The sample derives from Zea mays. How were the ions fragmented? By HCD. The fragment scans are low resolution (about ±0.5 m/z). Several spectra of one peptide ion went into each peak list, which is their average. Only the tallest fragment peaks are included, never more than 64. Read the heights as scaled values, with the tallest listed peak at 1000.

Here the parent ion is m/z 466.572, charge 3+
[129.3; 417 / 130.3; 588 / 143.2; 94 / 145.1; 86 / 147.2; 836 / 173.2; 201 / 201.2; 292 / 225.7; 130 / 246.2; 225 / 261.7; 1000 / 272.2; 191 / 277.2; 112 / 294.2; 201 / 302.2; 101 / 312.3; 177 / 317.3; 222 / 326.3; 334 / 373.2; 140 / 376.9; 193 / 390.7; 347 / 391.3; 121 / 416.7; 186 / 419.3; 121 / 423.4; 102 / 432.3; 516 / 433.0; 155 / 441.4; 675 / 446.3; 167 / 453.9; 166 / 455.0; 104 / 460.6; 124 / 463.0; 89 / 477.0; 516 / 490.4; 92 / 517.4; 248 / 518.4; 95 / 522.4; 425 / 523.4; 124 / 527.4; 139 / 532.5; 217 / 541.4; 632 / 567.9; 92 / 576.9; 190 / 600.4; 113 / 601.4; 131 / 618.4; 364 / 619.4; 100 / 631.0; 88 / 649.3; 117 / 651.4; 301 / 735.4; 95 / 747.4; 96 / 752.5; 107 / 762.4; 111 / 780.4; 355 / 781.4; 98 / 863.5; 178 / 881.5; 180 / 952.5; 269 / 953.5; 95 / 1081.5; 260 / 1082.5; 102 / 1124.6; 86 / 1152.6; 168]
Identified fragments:
* 147.2 = y1+
* 246.2 = y2+
* 261.7 = b4++
* 277.2 = b2-NH3+
* 294.2 = b2+
* 317.3 = y3+
* 326.3 = b5++
* 390.7 = b6++
* 432.3 = b7-H2O++
* 441.4 = b7++
* 446.3 = y4+
* 460.6 = prec-H2O+++
* 477.0 = b8++
* 517.4 = y5+
* 518.4 = y5+ isotope
* 522.4 = b4+
* 523.4 = b4+ isotope
* 532.5 = b9-H2O++
* 541.4 = b9++
* 567.9 = b10-H2O++
* 576.9 = b10++
* 600.4 = y6-H2O+
* 601.4 = y6-NH3+
* 618.4 = y6+
* 619.4 = y6+ isotope
* 631.0 = y11++
* 651.4 = b5+
* 747.4 = y7+
* 762.4 = b6-H2O+
* 780.4 = b6+
* 781.4 = b6+ isotope
* 863.5 = b7-H2O+
* 881.5 = b7+
* 952.5 = b8+
* 953.5 = b8+ isotope
* 1081.5 = b9+
* 1082.5 = b9+ isotope
* 1152.6 = b10+
Ranking:
1. HRIDEETAEAVK [0.99]
Molecular formula: C58H96N18O22
Calculated mass: 1396.6947 Da
Intensity explained: 71%
Residues whose order the peaks leave open: I3-D4